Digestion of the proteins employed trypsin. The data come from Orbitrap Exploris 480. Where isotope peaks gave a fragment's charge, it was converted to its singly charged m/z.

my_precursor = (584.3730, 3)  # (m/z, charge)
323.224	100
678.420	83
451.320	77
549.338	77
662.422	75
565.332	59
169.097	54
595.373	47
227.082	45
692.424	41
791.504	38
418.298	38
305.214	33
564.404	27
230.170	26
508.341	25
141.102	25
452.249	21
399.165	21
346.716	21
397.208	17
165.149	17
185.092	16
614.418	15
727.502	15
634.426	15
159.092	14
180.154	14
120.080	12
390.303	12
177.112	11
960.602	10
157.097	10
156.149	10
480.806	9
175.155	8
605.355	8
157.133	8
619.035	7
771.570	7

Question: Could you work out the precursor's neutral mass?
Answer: The neutral mass is 1750.097 Da, from (m/z − 1.00728) × 3.

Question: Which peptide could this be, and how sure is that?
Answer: [TMTpro]-M[Oxidation]LLIPAIDLK[TMTpro] - 99%

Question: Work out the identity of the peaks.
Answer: 451.320 (y(1)+), 564.404 (y(2)+), 960.602 (y(6)+), 480.806 (y(6)++), 452.249 (b(1)+), 565.332 (b(2)+), 678.420 (b(3)+), 791.504 (b(4)+), 614.418 (b(3)-CH4SO+), 727.502 (b(4)-CH4SO+), 397.208 (internal PAID), 305.214 (cleaved tag)

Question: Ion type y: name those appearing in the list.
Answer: y1, y2 and y6.

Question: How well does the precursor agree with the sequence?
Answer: +2.7 ppm, based on a calculated m/z of 584.3714.

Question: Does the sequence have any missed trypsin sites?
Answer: None were missed.